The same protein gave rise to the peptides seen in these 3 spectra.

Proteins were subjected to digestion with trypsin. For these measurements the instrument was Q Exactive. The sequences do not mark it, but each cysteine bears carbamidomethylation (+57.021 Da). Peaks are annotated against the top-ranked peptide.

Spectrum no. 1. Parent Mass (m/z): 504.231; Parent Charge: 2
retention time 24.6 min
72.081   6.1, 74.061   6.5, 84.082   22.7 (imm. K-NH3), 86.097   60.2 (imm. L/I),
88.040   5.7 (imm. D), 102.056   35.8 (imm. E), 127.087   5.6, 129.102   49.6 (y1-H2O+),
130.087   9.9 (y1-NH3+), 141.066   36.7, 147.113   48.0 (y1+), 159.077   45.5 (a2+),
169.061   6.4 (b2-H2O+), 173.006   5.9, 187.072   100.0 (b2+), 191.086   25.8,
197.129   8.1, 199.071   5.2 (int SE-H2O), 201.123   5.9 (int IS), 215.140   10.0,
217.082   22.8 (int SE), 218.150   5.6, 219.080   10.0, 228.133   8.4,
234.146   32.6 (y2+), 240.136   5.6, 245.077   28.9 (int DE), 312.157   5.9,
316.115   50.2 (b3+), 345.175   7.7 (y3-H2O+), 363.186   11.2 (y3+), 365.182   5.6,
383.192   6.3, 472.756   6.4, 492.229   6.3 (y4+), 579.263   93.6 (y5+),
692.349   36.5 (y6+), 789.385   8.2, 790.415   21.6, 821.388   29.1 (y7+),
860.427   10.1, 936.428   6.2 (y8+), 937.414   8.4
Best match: ADEISEESK (prob. 0.99)

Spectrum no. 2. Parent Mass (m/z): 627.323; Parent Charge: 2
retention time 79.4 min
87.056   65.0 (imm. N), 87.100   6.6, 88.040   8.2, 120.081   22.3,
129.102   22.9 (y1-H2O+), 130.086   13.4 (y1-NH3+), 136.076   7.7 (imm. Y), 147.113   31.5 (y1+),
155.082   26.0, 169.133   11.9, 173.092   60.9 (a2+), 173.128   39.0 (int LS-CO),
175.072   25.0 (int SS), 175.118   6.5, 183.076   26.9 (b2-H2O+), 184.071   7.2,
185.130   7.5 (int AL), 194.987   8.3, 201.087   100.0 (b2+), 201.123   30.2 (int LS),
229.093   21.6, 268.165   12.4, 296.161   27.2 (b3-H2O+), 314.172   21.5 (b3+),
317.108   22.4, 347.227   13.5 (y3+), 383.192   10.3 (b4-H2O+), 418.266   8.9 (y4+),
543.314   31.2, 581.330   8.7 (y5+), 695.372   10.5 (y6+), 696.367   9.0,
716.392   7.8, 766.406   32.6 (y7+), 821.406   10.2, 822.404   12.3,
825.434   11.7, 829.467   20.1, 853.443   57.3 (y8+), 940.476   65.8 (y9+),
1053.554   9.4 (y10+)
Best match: EALSSANYASIK (prob. 0.99)

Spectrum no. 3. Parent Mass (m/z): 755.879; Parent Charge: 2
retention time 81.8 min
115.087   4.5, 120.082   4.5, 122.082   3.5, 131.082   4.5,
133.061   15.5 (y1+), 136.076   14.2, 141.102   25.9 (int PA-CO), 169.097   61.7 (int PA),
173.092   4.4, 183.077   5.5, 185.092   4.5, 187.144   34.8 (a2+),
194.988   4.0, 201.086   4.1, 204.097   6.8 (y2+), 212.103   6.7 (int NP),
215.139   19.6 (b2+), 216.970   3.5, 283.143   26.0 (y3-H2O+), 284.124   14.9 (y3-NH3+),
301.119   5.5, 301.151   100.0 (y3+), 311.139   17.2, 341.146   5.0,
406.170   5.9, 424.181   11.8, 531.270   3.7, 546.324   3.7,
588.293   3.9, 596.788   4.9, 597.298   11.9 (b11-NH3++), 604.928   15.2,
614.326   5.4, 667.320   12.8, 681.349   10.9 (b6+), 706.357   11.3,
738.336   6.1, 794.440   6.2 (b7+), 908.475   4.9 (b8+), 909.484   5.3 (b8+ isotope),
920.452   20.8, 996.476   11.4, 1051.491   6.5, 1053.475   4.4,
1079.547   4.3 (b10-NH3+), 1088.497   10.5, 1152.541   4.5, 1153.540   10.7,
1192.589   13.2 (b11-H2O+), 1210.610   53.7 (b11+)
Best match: TLTEVHLNSTNPAN (prob. 0.99)

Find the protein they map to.
Chaperone protein dnaK (dnaK, A0T0X1, Thalassiosira pseudonana).

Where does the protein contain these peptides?
ADEISEESK (77-85), EALSSANYASIK (570-581), TLTEVHLNSTNPAN (589-602).

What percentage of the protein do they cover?
35 out of 602 residues (6%).